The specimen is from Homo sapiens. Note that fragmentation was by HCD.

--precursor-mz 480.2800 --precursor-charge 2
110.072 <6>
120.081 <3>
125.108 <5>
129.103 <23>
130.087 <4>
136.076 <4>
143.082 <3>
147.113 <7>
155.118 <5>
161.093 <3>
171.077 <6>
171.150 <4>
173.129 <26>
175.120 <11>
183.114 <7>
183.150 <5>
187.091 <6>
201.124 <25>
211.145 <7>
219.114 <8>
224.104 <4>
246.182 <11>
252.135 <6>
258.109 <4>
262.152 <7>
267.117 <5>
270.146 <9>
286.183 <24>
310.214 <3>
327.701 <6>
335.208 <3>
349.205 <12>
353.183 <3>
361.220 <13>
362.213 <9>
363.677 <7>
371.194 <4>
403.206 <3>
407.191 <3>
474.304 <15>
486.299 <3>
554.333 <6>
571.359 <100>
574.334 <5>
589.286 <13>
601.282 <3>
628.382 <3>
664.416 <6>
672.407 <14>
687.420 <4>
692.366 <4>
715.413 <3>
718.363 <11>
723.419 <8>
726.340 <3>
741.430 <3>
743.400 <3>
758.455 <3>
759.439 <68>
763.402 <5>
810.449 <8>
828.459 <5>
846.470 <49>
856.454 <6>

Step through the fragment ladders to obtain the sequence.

Since the precursor at m/z 480.2800 has charge 2+, its neutral mass is 958.545 Da.

y series from the C-terminal end, starting value H2O + H+ (19.018):
y1 175.120: +156.102 = R
y2 262.152: +87.032 = S
y3 361.220: +99.068 = V
y4 474.304: +113.084 = L/I
y5 571.359: +97.055 = P
y6 672.407: +101.048 = T
y7 759.439: +87.032 = S
y8 846.470: +87.031 = S
What is left from the last y ion to MH+: 113.08 = L/I

The spectrum is assigned to LSSTPLVSR, calculated mass 958.545 Da. The steps do not tell L from I, so the letters chosen there are not shown by the ladders.

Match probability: 99%
Assigned peaks: 173.129 a2, 175.120 y1, 183.114 b2-H2O, 183.150 internal PL-CO, 201.124 b2, 211.145 internal PL, 262.152 y2, 270.146 b3-H2O, 286.183 y5²⁺, 310.214 internal PLV, 327.701 y6-H2O²⁺, 361.220 y3, 371.194 b4-H2O, 474.304 y4, 554.333 y5-NH3, 571.359 y5, 672.407 y6, 741.430 y7-H2O, 759.439 y7, 828.459 y8-H2O, 846.470 y8